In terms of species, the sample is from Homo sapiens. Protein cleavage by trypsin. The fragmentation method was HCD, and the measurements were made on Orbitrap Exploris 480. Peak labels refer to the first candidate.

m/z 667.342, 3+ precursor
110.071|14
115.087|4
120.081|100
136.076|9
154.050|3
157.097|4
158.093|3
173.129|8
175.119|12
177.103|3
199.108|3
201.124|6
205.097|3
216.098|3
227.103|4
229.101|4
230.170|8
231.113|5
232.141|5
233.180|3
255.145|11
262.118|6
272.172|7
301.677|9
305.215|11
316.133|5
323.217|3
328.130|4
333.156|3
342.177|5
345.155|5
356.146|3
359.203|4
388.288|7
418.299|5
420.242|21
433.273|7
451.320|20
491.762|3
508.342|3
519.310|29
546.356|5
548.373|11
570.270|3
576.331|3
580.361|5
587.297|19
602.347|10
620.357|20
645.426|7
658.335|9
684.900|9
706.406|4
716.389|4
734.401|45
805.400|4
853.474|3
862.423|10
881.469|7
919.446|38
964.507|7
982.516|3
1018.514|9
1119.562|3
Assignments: 120.081 imm. F, 734.401 b4, 919.446 y9, 519.310 b2, 420.242 b1, 620.357 b3, 587.297 y5, 175.119 y1, 305.215 cleaved tag, 255.145 y2-NH3, 862.423 y8, 602.347 b3-H2O, 1018.514 y10, 658.335 y6, 173.129 int. VT-CO, 964.507 b6-H2O, 881.469 b5, 272.172 y2, 262.118 int. NF, 201.124 int. VT, 342.177 y3-NH3, 316.133 int. PMS, 706.406 a4, 359.203 y3, 716.389 b4-H2O, 805.400 y7, 229.101 int. PM, 157.097 int. VG, 982.516 b6, 1119.562 y11, 853.474 a5, 158.093 y1-NH3, 570.270 y5-NH3, 177.103 int. GF-CO, 205.097 int. GF, 216.098 int. TN, 333.156 int. GGFA
Best match: (+304.21)-DVTNFTVGGFAPMSPR
Confidence: 99%
Modifications: a TMTpro tag on the N-terminus | Elemental formula: C83[13C]7H139N21[15N]2O26S | Calculated monoisotopic mass: 1999.0158 Da | Source protein: Transcription elongation factor SPT5 (SUPT5H, O00267) | Protein's organism: Homo sapiens | Neutral mass: 1999.004 Da | Stretches of unproven order: P12-M13